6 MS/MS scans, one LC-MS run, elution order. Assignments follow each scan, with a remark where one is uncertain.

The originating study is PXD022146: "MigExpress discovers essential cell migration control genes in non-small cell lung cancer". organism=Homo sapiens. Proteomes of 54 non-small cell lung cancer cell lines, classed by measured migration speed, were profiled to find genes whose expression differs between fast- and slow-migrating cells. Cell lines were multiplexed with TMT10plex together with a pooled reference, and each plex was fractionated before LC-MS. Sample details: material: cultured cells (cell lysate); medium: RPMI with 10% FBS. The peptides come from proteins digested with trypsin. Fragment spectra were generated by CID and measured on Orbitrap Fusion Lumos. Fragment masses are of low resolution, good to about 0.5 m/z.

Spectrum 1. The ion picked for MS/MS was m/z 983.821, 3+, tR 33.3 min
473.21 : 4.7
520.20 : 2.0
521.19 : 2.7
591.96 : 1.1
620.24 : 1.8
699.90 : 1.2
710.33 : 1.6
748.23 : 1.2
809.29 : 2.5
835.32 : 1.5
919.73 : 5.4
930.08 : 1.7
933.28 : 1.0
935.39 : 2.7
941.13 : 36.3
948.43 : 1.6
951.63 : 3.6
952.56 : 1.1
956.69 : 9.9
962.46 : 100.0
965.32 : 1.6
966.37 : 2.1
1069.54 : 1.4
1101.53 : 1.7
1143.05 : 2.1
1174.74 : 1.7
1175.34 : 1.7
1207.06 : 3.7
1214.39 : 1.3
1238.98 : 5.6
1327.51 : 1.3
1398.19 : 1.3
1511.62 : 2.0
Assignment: [TMT6plex]-NYISQYSEIAIQMMM[Dioxidation]HM[Oxidation]QPK[TMT6plex]
Confidence in the match: 15%
Lower-ranked matches: [TMT6plex]-NYISQYSEIAIQMM[Dioxidation]MHM[Oxidation]QPK[TMT6plex], 10%; [TMT6plex]-NYISQYSEIAIQM[Dioxidation]MMHM[Oxidation]QPK[TMT6plex], 10%; anything else, 65%
The fragments leave the site open.
Fragment annotation for the first candidate: b18++ (1238.98), y2 (473.21), b14++ (951.63)

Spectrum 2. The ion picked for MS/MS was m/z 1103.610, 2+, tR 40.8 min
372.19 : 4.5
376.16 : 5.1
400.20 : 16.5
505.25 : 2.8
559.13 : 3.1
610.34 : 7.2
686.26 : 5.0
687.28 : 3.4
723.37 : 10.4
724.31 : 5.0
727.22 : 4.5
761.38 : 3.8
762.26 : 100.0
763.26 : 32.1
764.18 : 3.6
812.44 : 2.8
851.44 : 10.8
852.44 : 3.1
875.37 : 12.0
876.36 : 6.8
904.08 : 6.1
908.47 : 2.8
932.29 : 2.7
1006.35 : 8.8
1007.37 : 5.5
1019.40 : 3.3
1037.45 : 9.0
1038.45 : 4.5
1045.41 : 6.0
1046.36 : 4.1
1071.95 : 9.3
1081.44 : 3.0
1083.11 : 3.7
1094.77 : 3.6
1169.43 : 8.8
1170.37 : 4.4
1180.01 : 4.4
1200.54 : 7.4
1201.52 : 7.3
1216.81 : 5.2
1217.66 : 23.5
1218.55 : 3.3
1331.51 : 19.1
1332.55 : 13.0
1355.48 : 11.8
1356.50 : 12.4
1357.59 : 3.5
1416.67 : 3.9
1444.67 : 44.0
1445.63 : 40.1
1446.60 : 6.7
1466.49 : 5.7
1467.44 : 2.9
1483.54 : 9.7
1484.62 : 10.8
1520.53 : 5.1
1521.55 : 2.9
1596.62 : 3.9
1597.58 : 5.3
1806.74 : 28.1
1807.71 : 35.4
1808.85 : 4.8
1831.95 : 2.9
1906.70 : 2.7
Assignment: [TMT6plex]-AVPLIQGEYMIPC[Carbamidomethyl]EK[TMT6plex]
Confidence in the match: 99%
Fragment annotation: y4 (762.26), b11 (1444.67), b11 isotope (1445.63), y13 isotope (1807.71), y4 isotope (763.26), y13 (1806.74), b10 (1331.51), b2 (400.20), b10 isotope (1332.55), y9 isotope (1356.50), y5 (875.37), y9 (1355.48), y10 isotope (1484.62), b6 (851.44), b5 (723.37), y10 (1483.54), b8 (1037.45), y6 (1006.35), y7 (1169.43), b9 (1200.54), b4 (610.34), y5 isotope (876.36), y13++ (904.08), y10-NH3 (1466.49), y6 isotope (1007.37), y1 (376.16), b5 isotope (724.31), a2 (372.19), b8 isotope (1038.45), y7 isotope (1170.37), a11 (1416.67), y11 (1596.62), b8-H2O (1019.40), b6 isotope (852.44), y10-NH3 isotope (1467.44), b7 (908.47), y2 (505.25)

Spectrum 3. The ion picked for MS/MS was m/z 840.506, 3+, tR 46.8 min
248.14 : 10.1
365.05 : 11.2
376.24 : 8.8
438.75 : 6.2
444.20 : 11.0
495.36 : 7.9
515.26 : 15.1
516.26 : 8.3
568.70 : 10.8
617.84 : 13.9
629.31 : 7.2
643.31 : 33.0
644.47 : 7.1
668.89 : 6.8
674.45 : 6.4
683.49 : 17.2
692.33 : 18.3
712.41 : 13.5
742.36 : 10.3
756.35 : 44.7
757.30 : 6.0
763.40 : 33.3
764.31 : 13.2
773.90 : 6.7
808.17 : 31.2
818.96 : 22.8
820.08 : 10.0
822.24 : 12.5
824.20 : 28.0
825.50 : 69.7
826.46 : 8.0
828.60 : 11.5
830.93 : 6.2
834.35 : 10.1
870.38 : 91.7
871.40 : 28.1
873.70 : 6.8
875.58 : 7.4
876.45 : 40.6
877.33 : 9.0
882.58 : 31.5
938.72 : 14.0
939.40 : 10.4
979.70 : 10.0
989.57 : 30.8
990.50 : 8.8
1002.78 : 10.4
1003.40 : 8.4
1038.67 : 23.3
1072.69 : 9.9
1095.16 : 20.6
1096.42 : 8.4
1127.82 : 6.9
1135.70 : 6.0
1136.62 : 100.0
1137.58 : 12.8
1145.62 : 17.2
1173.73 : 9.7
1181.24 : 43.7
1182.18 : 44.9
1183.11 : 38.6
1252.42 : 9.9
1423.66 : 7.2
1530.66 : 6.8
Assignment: [TMT6plex]-GSRSNVPK[TMT6plex]VM[Oxidation]ILITDGK[TMT6plex] with an M+1 precursor
Confidence in the match: 45%
Lower-ranked matches: anything else, 55%
Fragment annotation: b8++ (643.31), b9++ (692.33), b9-H2O++ (683.49), y9++ (617.84), y8++ (568.70), parent-H2O+++ (834.35), y1 (376.24), y6 (875.58), b10 (1530.66), y6++ (438.75), y8 (1135.70)

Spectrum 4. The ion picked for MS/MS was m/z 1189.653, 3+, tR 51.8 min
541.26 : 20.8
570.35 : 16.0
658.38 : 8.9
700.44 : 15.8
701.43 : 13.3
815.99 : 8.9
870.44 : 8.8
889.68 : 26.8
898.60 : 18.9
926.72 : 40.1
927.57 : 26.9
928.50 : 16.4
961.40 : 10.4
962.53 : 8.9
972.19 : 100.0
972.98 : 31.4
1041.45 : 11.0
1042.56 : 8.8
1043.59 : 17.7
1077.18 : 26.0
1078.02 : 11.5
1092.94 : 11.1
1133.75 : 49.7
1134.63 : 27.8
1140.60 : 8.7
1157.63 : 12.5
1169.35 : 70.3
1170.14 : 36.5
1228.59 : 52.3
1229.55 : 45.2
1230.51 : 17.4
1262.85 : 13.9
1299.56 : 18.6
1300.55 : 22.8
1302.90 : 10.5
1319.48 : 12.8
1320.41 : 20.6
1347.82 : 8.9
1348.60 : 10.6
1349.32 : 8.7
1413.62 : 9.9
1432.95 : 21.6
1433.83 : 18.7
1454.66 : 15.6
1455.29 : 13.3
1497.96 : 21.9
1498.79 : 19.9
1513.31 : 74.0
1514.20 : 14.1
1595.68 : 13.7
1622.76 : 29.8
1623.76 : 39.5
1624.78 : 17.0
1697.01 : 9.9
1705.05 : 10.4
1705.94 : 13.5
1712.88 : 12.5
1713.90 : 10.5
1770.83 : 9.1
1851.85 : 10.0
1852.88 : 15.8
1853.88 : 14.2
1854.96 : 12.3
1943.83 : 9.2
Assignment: [TMT6plex]-K[TMT6plex]VSPWETSTSSFFPILAPAVGSYLPPTAR with an M+2 precursor
Confidence in the match: 85%
Lower-ranked matches: anything else, 15%
Fragment annotation: b13++ (972.19), b24++ (1513.31), b17++ (1169.35), y12 (1228.59), b16++ (1133.75), y12 isotope (1229.55), y16 (1622.76), b15++ (1077.18), y5 (541.26), b12++ (898.60), y13 (1299.56), a6 (1157.63), y25++ (1348.60), b20++ (1302.90), y9 (961.40), a2 (658.38), b4 (870.44), y22++ (1140.60)

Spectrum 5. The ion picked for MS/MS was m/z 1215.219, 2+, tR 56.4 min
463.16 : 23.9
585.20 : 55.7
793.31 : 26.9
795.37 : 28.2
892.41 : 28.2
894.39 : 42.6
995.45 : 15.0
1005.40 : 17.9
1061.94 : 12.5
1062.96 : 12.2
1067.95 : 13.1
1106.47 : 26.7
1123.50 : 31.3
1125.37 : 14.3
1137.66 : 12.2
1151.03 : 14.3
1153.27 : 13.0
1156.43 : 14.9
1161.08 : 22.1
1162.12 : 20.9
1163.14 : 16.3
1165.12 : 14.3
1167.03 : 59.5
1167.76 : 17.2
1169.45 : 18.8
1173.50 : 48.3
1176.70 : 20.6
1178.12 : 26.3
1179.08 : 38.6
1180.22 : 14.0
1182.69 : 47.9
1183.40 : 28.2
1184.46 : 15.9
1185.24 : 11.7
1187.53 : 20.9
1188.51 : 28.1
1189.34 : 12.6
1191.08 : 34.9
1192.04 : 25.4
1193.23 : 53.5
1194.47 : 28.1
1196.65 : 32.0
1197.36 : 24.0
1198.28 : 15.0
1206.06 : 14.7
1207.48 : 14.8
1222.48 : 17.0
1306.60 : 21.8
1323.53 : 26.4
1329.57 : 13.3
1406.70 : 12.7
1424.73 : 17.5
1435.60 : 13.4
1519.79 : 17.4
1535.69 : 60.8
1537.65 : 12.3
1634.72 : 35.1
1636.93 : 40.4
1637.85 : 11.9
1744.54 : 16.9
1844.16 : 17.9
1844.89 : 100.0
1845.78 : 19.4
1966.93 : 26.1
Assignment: [TMT6plex]-LLEPLVTQVTTLVNTN[Deamidated]SK[TMT6plex]
Confidence in the match: 90%
Lower-ranked matches: [TMT6plex]-LLEPLVTQVTTLVN[Deamidated]TNSK[TMT6plex], 5%
The fragments leave the site open.
Fragment annotation for the first candidate: y15 (1844.89), y12 (1535.69), b3 (585.20), b6 (894.39), b13 (1636.93), y13 (1634.72), b8 (1123.50), y6 (892.41), b5 (795.37), y5 (793.31), y8 or b8-NH3 (1106.47), b10 (1323.53), b16 (1966.93), y2 (463.16), y10 (1306.60), y15 isotope (1845.78), y7 (1005.40), b11 (1424.73), b12-H2O (1519.79), b9 (1222.48), b7 (995.45), y9 (1207.48), parent-H2O++ (1206.06), b11-H2O (1406.70), b12 (1537.65), b13 isotope (1637.85)

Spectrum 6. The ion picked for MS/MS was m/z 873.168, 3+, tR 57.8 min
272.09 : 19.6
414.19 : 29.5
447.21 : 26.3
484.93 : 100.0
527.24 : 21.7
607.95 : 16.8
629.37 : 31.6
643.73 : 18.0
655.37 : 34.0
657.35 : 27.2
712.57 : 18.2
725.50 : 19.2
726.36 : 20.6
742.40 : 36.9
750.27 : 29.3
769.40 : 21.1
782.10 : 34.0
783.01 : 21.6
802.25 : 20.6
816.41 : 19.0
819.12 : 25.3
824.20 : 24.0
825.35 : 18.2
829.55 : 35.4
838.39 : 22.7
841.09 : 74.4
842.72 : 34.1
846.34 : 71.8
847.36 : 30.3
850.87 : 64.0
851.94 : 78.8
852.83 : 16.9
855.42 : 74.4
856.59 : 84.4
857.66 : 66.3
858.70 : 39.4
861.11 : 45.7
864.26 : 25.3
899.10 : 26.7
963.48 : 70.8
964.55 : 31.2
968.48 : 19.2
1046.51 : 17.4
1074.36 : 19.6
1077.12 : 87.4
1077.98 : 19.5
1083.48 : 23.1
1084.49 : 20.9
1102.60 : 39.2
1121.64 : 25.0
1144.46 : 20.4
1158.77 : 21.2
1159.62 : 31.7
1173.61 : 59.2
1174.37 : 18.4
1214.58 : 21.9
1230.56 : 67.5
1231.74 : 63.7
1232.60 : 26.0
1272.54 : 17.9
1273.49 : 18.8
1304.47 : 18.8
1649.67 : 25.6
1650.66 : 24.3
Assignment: [TMT6plex]-AILQNSW[Dioxidation]TEVMDLILK[TMT6plex]PR
Confidence in the match: 90%
Fragment annotation: y6++ (484.93), b6 (856.59), y5 (855.42), b16++ (1173.61), y16++ (1102.60), y4 (742.40), b4 (655.37), y17++ (1159.62), y3 (629.37), b2 (414.19), y9++ (657.35), b12 (1649.67), b12 isotope (1650.66), y7 (1083.48), b6-H2O or y5-NH3 (838.39), y8 (1214.58), b3 (527.24), b5 (769.40), y2 (272.09), b7 (1074.36), y4-NH3 (725.50), y6 (968.48), b12-H2O++ (816.41), b9 (1304.47), b9-H2O++ (643.73), y15++ or a7 (1046.51), y8++ (607.95)